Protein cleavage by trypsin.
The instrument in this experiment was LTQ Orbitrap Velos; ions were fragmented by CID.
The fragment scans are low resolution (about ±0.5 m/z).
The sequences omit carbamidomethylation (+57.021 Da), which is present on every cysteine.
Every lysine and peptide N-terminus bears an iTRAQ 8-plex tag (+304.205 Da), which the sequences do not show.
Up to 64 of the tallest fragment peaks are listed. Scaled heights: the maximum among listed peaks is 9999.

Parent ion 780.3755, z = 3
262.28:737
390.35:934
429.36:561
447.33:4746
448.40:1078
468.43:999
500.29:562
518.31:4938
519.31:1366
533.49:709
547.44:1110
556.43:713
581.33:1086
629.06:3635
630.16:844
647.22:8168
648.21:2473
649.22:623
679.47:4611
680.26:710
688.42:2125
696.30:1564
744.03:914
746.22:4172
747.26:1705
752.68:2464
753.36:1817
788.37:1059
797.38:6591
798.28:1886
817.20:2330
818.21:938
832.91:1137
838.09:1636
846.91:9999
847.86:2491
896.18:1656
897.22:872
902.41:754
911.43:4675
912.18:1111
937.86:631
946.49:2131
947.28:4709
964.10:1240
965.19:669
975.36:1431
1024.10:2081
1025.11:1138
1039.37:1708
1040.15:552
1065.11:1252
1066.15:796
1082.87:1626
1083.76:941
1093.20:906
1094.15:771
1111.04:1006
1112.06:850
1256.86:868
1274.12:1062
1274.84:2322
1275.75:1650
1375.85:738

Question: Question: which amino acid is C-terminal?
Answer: R (arginine).

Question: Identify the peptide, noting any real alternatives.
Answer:
- YLDAEQSYTM(+15.99)AVEAGQSR 99%

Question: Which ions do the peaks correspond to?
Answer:
  262.28 y2+
  390.35 y3+
  447.33 y4+
  448.40 y4+ isotope
  500.29 y5-H2O+
  518.31 y5+
  519.31 y5+ isotope
  533.49 y10++
  556.43 b7++
  581.33 b2+
  647.22 y6+
  648.21 y6+ isotope
  679.47 b9-H2O++
  688.42 b9++
  696.30 b3+
  746.22 y7+
  747.26 y7+ isotope
  788.37 b11-H2O++
  797.38 b11++
  817.20 y8+
  818.21 y8+ isotope
  838.09 b12-H2O++
  846.91 b12++
  896.18 b5+
  897.22 b5+ isotope
  902.41 b13-H2O++
  911.43 b13++
  937.86 b14-H2O++
  947.28 b14++
  975.36 b15++
  1039.37 b16++
  1082.87 b17++